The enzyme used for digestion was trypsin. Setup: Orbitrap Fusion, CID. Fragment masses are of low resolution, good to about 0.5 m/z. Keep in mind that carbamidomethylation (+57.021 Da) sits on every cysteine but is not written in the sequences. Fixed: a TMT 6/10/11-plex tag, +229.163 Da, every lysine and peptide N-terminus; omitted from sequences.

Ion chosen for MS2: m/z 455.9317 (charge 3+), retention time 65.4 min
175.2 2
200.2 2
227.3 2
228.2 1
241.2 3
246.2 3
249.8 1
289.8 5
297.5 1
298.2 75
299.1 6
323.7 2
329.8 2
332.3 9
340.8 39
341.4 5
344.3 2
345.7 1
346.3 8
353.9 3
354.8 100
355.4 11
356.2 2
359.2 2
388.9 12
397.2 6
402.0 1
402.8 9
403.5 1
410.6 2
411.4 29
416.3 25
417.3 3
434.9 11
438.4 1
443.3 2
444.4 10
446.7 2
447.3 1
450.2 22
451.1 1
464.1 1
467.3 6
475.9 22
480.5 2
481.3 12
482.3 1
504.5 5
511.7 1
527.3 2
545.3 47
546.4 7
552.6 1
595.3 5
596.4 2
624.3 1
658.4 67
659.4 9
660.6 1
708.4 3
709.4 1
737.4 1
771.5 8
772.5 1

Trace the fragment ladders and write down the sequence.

Since the precursor at m/z 455.9317 has charge 3+, its neutral mass is 1364.773 Da.

y ladder, read from the C-terminal end, beginning with water plus a proton (19.018):
y1 175.2: +156.2 = R
y2 246.2: +71.0 = A
y3 359.2: +113.0 = L/I
y4 416.3: +57.1 = G
y5 545.3: +129.0 = E
y6 658.4: +113.1 = L/I
y7 771.5: +113.1 = L/I
Final y -> MH+: 594.3 = a stretch of undetermined residues

The b series is read from the N-terminus and starts from a proton (1.007):
b1 344.3: +343.3 = N with the terminal +229.16
b2 481.3: +137.0 = H
b3 595.3: +114.0 = N
b4 708.4: +113.1 = L/I

The match is NHNILEGIAR (calculated mass 1364.773 Da). These steps cannot tell L from I.

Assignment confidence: very strong
Matched peaks: b4^2 at 354.8, b3^2 at 298.2, y6 at 658.4, y5 at 545.3, b5^2 at 411.4, y4 at 416.3, b6^2 at 475.9, precursor-H2O^3 at 450.2, b2 at 481.3, y6 M+1 at 659.4, y7 at 771.5, y5 M+1 at 546.4, b3 at 595.3, b7^2 at 504.5, b2^2 at 241.2, y4 M+1 at 417.3, y2 at 246.2, b4 at 708.4, y6^2 at 329.8, y5-H2O at 527.3, y1 at 175.2, y3 at 359.2, b1 at 344.3, b3 M+1 at 596.4, b4 M+1 at 709.4, y7 M+1 at 772.5, b2 M+1 at 482.3